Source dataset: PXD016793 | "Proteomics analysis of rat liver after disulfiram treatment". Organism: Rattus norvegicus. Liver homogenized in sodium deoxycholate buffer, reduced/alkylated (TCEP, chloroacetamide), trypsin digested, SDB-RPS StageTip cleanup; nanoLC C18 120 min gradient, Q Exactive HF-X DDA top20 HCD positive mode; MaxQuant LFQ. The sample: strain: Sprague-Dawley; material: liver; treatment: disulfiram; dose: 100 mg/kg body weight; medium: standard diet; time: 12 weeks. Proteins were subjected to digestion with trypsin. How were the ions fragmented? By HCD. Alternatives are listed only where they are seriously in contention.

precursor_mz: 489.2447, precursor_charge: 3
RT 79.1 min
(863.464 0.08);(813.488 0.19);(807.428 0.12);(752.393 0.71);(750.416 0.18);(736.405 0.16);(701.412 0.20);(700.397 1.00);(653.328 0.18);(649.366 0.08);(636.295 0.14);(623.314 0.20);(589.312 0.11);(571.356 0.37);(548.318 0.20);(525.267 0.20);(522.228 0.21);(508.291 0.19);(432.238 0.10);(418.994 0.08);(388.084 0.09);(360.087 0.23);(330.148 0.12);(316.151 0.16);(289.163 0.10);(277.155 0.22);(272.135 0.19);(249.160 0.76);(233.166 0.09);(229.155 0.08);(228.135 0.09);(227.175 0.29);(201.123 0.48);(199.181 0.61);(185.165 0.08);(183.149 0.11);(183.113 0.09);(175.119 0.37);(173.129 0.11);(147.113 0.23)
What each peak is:
y1 175.12
b2 272.14
b5^2+ 330.15
y4 508.29
b4 522.23
y5 623.31
y6 736.41
y7 807.43
Likeliest peptide: RN(+0.98)YSHALDGLYR
P(correct): 90%
Modified residues: deamidation on N2
Error: +0.9 ppm
Intensity explained: 17%
Bond coverage: 7 of 11